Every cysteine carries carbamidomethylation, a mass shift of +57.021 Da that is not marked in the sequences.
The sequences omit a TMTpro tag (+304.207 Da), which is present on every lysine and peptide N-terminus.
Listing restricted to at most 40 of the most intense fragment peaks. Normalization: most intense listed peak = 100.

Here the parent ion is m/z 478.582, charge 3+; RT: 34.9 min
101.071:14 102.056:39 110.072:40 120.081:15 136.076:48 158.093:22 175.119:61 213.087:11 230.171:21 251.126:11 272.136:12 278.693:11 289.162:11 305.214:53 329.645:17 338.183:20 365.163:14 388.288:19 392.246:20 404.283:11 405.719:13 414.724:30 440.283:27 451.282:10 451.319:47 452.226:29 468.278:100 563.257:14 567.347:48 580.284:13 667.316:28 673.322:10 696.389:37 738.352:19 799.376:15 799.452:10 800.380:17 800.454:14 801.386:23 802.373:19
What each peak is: 175.119 (y1); 289.162 (y2); 452.226 (y3); 580.284 (y4); 667.316 (y5); 738.352 (y6); 468.278 (b1); 567.347 (b2); 696.389 (b3); 158.093 (y1-NH3); 272.136 (y2-NH3); 563.257 (y4-NH3); 440.283 (a1); 101.071 (imm Q); 102.056 (imm E); 136.076 (imm Y); 305.214 (whole tag)
Suggested sequence: YVEASQYNR, secure, 99%
PTMs: only the fixed ones; Formula: C57[13C]7H97N15[15N]2O20; Explained intensity: 58%; Bond coverage: 8 of 8; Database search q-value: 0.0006; Observed mass: 1432.724 Da

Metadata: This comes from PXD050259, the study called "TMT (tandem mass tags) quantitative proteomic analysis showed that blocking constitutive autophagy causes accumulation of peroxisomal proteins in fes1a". Taxonomy: Arabidopsis thaliana. Sample conditions: material: seedlings; medium: MS solid medium. Digest: trypsin. MS/MS on Q Exactive HF, fragmentation by HCD.